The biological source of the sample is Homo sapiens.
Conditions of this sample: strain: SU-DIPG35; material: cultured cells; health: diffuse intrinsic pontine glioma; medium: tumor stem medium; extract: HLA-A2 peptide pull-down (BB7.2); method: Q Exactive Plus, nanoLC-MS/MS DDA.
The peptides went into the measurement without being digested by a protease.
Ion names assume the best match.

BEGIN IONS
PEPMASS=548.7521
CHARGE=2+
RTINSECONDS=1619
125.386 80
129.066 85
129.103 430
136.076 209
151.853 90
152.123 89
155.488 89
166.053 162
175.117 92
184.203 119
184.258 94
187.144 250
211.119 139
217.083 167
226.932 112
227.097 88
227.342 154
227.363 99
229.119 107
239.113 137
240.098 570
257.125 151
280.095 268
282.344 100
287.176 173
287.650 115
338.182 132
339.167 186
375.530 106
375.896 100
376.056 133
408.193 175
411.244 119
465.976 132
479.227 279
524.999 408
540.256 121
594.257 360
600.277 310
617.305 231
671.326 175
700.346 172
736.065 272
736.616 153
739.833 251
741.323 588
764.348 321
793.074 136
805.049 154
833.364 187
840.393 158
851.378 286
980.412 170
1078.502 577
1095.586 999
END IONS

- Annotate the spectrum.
  y6 741.32
b2-NH3 240.10
y5 594.26
b5-H2O 600.28
y4 479.23
y2 280.10
b3-NH3 339.17
b6-H2O 671.33
y3 408.19
y1 166.05
y7 840.39
b2 257.13
b2-H2O 239.11
b3-H2O 338.18

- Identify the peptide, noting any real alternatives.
    QQVFDAKNM[+15.9949] 99%